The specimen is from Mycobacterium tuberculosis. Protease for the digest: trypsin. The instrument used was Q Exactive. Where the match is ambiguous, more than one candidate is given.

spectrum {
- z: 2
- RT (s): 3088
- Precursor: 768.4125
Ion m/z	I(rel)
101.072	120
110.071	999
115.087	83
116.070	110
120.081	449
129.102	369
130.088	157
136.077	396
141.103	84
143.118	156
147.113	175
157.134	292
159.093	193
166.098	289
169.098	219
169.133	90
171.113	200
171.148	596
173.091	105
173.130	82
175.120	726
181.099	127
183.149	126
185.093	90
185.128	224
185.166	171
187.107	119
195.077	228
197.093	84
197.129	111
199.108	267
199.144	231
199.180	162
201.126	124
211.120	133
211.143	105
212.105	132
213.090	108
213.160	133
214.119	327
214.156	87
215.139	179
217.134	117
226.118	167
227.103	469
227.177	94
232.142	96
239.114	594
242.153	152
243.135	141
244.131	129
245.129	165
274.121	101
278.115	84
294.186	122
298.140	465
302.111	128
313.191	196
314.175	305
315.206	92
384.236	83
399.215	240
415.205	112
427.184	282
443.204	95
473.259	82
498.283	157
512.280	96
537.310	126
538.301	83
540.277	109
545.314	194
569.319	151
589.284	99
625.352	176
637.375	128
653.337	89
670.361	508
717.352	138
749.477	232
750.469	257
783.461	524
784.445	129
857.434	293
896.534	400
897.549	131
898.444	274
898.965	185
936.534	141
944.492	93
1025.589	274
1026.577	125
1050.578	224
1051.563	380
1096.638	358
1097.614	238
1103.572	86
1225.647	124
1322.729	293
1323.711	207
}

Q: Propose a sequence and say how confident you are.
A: VNPEAELLTAVSHR
Reliability: 99%

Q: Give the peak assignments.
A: y1 at 175.12, y3 at 399.22, y4 at 498.28, y5 at 569.32, y6 at 670.36, y7 at 783.46, y8 at 896.53, y9 at 1025.59, y10 at 1096.64, y11 at 1225.65, y12 at 1322.73, b2 at 214.12, y6-NH3 at 653.34, b2-NH3 at 197.09, int(PEA) at 298.14, int(AEL) at 314.18, int(PEAE) at 427.18, imm H at 110.07

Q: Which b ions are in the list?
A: b2.

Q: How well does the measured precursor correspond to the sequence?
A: Expected m/z 768.4125; deviation +0.1 ppm.

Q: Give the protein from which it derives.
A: Uridylate kinase (pyrH, P9WHK5), residues 197 to 210.